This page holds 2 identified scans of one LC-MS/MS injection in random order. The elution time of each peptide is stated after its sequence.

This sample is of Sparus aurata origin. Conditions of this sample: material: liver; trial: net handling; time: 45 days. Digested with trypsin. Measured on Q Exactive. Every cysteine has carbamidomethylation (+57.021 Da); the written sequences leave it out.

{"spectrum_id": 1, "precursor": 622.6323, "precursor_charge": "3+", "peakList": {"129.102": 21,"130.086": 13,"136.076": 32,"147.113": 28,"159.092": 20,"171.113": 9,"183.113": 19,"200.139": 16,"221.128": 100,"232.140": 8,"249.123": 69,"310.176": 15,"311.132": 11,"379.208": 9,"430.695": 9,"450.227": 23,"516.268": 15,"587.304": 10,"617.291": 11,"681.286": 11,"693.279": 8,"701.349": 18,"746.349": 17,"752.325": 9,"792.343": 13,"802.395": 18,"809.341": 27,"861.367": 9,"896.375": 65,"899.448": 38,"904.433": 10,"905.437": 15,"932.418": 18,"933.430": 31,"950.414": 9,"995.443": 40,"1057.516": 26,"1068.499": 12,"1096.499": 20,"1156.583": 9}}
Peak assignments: 232.14 y2 +GR, 379.21 y3 +F, 516.27 y4 +H, 587.30 y5 +A, 701.35 y6 +N, 802.40 y7 +T, 899.45 y8 +P, 450.23 y8(2+), 1057.52 y10 +SA, 1156.58 y11 +V, 311.13 b6-H2O(2+), 693.28 b7-NH3, 792.34 b8-NH3, 950.41 b10-NH3, 200.14 a2
Peptide: QVGCGHAVSAPTNAHFGR - secure, 99%
RT: 28.4 min

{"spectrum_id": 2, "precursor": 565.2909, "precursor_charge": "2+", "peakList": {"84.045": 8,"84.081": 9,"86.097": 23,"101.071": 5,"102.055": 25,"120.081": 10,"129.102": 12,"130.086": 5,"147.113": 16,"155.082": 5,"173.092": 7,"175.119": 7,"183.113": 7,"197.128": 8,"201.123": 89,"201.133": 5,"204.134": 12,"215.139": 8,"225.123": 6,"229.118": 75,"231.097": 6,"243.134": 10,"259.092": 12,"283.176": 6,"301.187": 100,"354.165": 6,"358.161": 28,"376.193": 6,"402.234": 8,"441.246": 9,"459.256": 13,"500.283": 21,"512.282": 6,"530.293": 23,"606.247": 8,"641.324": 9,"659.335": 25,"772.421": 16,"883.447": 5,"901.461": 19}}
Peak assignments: 147.11 y1 +K, 204.13 y2 +G, 301.19 y3 +P, 402.23 y4 +T, 459.26 y5 +G, 530.29 y6 +A, 659.34 y7 +E, 772.42 y8 +L, 901.46 y9 +E, 229.12 b2 +VE, 358.16 b3 +E, 129.10 y1-H2O, 130.09 y1-NH3, 283.18 y3-H2O, 441.25 y5-H2O, 512.28 y6-H2O, 641.32 y7-H2O, 883.45 y9-H2O, 201.12 a2, 155.08 int(PG), 215.14 int(EL-CO), 225.12 int(EL-H2O), 231.10 int(EE-CO), 243.13 int(EL), 259.09 int(EE), 84.05 imm(E-H2O), 84.08 imm(K-NH3), 86.10 imm(L/I), 102.06 imm(E)
Peptide: VEELEAGTPGK - secure, 99%
RT: 28.3 min